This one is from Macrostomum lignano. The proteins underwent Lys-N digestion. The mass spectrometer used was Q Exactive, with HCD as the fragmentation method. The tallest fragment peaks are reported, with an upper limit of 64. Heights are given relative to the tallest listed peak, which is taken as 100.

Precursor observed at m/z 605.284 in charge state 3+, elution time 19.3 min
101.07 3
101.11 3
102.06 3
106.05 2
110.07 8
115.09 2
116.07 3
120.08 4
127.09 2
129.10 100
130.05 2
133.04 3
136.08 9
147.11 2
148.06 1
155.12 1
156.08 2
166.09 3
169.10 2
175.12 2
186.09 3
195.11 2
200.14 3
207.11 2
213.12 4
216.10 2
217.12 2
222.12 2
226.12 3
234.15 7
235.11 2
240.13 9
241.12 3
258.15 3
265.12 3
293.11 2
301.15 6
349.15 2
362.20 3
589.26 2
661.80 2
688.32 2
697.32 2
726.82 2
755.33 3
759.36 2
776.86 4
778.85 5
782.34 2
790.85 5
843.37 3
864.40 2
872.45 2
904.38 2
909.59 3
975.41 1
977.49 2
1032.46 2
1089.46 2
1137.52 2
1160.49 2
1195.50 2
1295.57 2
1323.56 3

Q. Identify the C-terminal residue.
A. Serine (S)

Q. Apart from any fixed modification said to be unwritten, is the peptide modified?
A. Yep: carbamidomethylation on C7 and carbamidomethylation on C11.

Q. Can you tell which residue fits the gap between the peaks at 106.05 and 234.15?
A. The gap comes to 128.10. The residue that fits is lysine (K), residue mass 128.09.

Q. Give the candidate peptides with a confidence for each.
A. KEYANAC(cam)LARC(cam)DGAKS (almost certain, 99%)

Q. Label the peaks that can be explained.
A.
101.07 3 none
101.11 3 a1
102.06 3 imm. E
106.05 2 y1
110.07 8 none
115.09 2 none
116.07 3 none
120.08 4 none
127.09 2 none
129.10 100 none
130.05 2 none
133.04 3 imm. C(cam)
136.08 9 imm. Y
147.11 2 none
148.06 1 none
155.12 1 none
156.08 2 none
166.09 3 none
169.10 2 none
175.12 2 none
186.09 3 none
195.11 2 none
200.14 3 none
207.11 2 none
213.12 4 none
216.10 2 none
217.12 2 y2-NH3
222.12 2 none
226.12 3 none
234.15 7 y2
235.11 2 none
240.13 9 b2-H2O
241.12 3 b2-NH3
258.15 3 b2
265.12 3 none
293.11 2 none
301.15 6 none
349.15 2 int YAN
362.20 3 y4
589.26 2 b5-NH3
661.80 2 y12(2+)
688.32 2 y13-H2O(2+)
697.32 2 y13(2+)
726.82 2 b12(2+)
755.33 3 b13(2+)
759.36 2 none
776.86 4 none
778.85 5 y14(2+)
782.34 2 b14-NH3(2+)
790.85 5 b14(2+)
843.37 3 y15(2+)
864.40 2 y8
872.45 2 none
904.38 2 none
909.59 3 none
975.41 1 none
977.49 2 y9
1032.46 2 none
1089.46 2 none
1137.52 2 y10
1160.49 2 none
1195.50 2 none
1295.57 2 none
1323.56 3 none

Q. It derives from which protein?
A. Kazal-like domain-containing protein (A0A1I8H1C5), residues 210 to 225 (other genes whose proteins hold it: 2).